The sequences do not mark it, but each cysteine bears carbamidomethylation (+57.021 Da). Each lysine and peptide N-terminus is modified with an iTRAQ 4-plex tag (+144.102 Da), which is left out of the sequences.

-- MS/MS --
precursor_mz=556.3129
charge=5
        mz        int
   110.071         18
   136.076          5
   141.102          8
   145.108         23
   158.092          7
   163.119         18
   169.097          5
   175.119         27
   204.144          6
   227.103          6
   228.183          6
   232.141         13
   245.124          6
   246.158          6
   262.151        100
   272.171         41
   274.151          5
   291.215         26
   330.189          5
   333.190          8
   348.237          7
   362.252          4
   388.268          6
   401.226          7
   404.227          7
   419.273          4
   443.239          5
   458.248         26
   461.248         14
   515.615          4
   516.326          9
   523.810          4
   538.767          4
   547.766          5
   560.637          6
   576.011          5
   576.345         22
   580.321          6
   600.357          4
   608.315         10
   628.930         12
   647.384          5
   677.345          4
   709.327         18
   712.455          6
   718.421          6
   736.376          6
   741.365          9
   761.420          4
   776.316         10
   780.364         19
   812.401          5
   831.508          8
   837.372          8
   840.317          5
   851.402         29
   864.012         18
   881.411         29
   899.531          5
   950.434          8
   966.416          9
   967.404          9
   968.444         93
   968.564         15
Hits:
1) GQAGPEGAAPAPEEDKKPKPAR: confident, 99%
Mods: only the fixed ones; Formula: C110[13C]12H201N33[15N]4O36; Precursor error: -1.4 ppm; Bonds covered: 11 of 21; From protein: Hypoxia up-regulated protein 1 (Hyou1, Q9JKR6); Position in protein: 670-691; Species: Mus musculus; Order not shown by the fragments: G1-Q2, P5-G7, A9-P10, P12-D15, P18-P20
What each peak is: 145.108 [cleaved tag], 158.092 [y(1)-NH3], 175.119 [y(1)], 246.158 [y(2)], 330.189 [b(2)], 401.226 [b(3)], 458.248 [b(4)], 576.345 [y(11)³⁺], 628.930 [y(7)²⁺], 712.455 [y(5)], 741.365 [b(7)], 812.401 [b(8)], 864.012 [y(11)²⁺], 899.531 [y(12)²⁺]

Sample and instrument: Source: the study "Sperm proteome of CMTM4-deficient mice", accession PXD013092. Organism of origin: Mus musculus. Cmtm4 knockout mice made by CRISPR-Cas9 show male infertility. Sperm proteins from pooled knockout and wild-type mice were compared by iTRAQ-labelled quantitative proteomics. Conditions of this sample: material: sperm; itraq mix: Cmtm4 knockout and wild type. Proteins were proteolysed with trypsin. Measurements were performed with Q Exactive as the instrument.